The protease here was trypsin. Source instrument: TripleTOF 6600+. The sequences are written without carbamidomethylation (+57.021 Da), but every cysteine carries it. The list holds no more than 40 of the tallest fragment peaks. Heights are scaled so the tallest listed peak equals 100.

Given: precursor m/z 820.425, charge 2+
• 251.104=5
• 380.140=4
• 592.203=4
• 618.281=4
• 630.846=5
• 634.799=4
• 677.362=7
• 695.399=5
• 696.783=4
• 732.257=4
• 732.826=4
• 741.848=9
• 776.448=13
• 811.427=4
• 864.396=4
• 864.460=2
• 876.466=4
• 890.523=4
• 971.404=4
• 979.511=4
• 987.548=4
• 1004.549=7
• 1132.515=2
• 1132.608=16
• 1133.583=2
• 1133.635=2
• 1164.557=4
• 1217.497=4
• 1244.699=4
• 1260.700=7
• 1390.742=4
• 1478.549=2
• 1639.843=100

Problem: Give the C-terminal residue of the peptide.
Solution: Arginine, written R.

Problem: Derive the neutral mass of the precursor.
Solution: 1638.835 Da. Working: subtract the proton mass 1.00728 from the m/z, then multiply by 2.

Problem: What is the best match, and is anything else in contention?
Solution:
- SYEKQDIVFNLQR	0.99

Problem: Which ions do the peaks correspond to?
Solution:
| m/z | ion |
|---|---|
| 1639.843 | parent |
| 1132.608 | y9 |
| 776.448 | y6 |
| 677.362 | y5 |
| 1004.549 | y8 |
| 1260.700 | y10 |
| 251.104 | b2 |
| 630.846 | y10^2 |
| 380.140 | b3 |
| 618.281 | b5-H2O |
| 811.427 | parent-H2O^2 |
| 864.396 | b7 |

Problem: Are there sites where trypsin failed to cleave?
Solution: No cut occurred after K4, so the count is 1.

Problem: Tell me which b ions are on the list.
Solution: b2, b3 and b7.